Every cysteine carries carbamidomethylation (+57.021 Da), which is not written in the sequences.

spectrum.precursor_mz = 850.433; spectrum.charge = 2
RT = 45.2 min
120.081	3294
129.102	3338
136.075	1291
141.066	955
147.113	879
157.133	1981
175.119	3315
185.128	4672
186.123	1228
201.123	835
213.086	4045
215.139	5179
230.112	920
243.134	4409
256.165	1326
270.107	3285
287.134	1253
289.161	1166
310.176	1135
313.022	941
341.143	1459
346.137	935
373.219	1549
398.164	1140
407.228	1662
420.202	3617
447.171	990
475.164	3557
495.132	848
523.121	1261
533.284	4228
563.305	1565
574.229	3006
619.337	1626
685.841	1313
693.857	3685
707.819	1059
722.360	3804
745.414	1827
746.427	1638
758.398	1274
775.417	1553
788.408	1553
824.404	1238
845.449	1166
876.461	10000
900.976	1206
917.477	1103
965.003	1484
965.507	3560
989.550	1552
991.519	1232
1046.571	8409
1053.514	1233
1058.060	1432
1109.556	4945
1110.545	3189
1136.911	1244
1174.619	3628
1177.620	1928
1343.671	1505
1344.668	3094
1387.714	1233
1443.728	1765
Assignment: ALAGPDQGITEILMNR selected as M+1 - probable, 90%
Mods: none | Molecular formula: C72H123N21O24S | Share of listed intensity explained: 43% | Order taken from the database: A1-L2, P5-D6
Fragment ions:
157.133  a(2)
175.119  y(1)
185.128  b(2)
256.165  b(3)
270.107  internal GPD
289.161  y(2)
341.143  internal PDQ
398.164  internal GPDQ
420.202  y(3)
533.284  y(4)
693.857  y(12)²⁺
722.360  y(13)²⁺
758.398  y(6)-NH3
775.417  y(6)
876.461  y(7)
989.550  y(8)
1046.571  y(9)
1053.514  b(11)
1174.619  y(10)
1443.728  y(13)

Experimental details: Organism(s): Homo sapiens. The protease here was trypsin. For these spectra the fragmentation method was HCD.